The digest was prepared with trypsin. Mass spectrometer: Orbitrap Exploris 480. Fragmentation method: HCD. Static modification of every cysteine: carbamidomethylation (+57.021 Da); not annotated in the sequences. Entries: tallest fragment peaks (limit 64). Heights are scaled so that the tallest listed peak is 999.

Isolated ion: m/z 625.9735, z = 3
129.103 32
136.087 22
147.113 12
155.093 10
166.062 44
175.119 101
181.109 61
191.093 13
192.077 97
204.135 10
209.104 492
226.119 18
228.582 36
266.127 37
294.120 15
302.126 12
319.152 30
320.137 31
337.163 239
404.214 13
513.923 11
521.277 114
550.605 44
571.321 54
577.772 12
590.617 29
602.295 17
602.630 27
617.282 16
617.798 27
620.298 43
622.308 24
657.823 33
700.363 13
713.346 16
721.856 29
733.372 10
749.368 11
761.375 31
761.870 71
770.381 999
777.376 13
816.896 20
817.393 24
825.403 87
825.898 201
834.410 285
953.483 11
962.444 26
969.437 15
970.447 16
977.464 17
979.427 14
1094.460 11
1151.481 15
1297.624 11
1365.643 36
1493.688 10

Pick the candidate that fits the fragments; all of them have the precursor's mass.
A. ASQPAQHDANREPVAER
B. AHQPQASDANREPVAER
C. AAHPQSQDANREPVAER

Best fit: B
Tally of matched b and y ions: 4 for A, 11 for B and 4 for C.

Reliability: almost certain
Fragment annotation: y14++ 770.38, b2 209.10, y15++ 834.41, b3 337.16, y15-NH3++ 825.90, y9++ 521.28, y1 175.12, y15-H2O++ 825.40, y14-NH3++ 761.87, a2 181.11, y5 571.32, precursor-NH3+++ 620.30, internal-HQ 266.13, y12++ 657.82, b3-NH3 320.14, y14-H2O++ 761.38, b3-H2O 319.15, y13++ 721.86, y16+++ isotope 602.63, y11++ 622.31, internal-QP 226.12, y16+++ 602.30, y13-NH3++ 713.35, b2-H2O 191.09, y6 700.36, y14+++ 513.92, y8-NH3 953.48, y12-NH3 1297.62